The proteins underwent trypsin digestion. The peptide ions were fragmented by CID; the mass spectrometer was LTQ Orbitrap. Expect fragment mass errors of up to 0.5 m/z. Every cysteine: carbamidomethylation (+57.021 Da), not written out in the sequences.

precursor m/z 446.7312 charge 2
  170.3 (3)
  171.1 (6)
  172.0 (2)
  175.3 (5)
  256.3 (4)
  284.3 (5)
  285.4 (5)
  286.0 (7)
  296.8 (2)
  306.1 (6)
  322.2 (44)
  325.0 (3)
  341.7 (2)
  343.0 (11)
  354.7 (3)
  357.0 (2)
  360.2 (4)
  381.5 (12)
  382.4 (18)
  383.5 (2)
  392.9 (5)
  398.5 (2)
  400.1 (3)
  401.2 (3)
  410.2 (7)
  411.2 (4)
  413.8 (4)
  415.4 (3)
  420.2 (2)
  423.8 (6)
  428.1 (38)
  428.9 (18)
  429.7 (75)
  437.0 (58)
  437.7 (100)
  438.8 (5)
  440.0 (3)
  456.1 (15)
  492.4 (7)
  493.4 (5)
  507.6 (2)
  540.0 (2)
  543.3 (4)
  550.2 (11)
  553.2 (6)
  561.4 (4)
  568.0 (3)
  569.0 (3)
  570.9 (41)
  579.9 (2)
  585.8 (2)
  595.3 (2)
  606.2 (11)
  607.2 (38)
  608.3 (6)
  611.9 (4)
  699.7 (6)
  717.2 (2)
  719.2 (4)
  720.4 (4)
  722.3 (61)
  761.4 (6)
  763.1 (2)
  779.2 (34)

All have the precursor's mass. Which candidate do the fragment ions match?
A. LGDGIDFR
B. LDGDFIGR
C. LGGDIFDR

A, which is LGDGIDFR. Tally of matched b and y ions: 12 for A, 6 for B and 8 for C.

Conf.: 0.99
Interpreted peaks: {"y(2)": 322.2, "y(3)": 437.0, "y(4)": 550.2, "y(5)": 607.2, "y(6)": 722.3, "y(7)": 779.2, "b(2)": 171.1, "b(3)": 286.0, "b(4)": 343.0, "b(5)": 456.1, "b(6)": 570.9, "b(4)-H2O": 325.0, "b(6)-H2O": 553.2, "y(7)-H2O^2+ or y(7)-NH3^2+": 381.5, "parent-H2O^2+": 437.7, "y(5) iso1": 608.3}